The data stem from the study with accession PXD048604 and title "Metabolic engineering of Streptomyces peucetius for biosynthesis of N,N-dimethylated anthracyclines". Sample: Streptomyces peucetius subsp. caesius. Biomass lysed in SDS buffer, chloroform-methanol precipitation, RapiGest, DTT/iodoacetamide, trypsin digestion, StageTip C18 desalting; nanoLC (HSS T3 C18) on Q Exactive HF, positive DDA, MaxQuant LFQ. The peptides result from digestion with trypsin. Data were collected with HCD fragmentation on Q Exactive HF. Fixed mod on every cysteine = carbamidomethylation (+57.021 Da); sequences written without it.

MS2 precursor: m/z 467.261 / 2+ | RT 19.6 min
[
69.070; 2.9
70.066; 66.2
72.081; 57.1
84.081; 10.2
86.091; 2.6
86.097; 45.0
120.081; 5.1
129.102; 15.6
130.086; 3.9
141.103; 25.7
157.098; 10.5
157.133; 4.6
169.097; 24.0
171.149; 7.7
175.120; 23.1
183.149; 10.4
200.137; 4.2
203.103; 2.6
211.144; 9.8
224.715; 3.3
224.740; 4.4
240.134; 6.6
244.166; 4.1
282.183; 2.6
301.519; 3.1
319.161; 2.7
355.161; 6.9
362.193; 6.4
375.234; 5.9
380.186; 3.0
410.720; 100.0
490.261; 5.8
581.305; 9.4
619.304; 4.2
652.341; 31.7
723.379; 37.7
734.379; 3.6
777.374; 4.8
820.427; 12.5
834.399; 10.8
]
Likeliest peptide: IPAADYKR
Confidence: 0.99
Modified residues: none
Chemical formula: C42H68N12O12
Theoretical neutral mass: 932.5080 Da
Bond coverage: 5 of 7
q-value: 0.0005
Neutral mass: 932.507 Da
Order not shown by the fragments: D5-K7
Peak identities: 175.120 y1, 581.305 y4, 652.341 y5, 723.379 y6, 362.193 y6^2+, 820.427 y7, 410.720 y7^2+, 211.144 b2, 282.183 b3, 183.149 a2, 141.103 int(PA-28), 169.097 int(PA), 240.134 int(PAA), 355.161 int(PAAD), 70.066 Imm-P, 84.081 Imm-K-17, 86.097 Imm-L/I
Probably co-isolated: VGGTEDSIR, charge 2, m/z 467.23; its peaks: 157.098 b2, 375.234 y3, 490.261 y4, 619.304 y5, 777.374 y7, 834.399 y8